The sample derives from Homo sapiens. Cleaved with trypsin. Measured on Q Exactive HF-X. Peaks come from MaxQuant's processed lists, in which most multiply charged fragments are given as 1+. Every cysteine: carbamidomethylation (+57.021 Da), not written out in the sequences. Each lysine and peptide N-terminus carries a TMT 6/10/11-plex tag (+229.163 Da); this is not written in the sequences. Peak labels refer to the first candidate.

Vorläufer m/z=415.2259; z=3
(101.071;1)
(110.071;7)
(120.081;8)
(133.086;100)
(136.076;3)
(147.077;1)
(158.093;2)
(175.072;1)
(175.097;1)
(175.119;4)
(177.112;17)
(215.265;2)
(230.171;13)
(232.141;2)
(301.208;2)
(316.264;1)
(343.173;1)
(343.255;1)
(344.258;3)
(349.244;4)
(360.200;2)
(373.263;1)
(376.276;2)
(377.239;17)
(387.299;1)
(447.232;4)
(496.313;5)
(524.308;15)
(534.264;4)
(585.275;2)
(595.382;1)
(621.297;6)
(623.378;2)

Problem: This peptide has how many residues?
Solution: The peptide is 9 residues long.

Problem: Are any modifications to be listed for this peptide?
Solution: None.

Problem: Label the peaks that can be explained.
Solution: y(1) +R 175.119, y(2) +G 232.141, y(3) +Q 360.200, y(4) +S 447.232, y(5) +S 534.264, y(6) +S 621.297, b(1) +F 377.239, b(2) +F 524.308, b(3) +V 623.378, y(1)-NH3 158.093, y(3)-NH3 343.173, a(1) 349.244, a(2) 496.313, a(3) 595.382, Q immonium 101.071, F immonium 120.081, whole tag 230.171

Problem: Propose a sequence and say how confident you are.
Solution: FFVSSSQGR, 0.99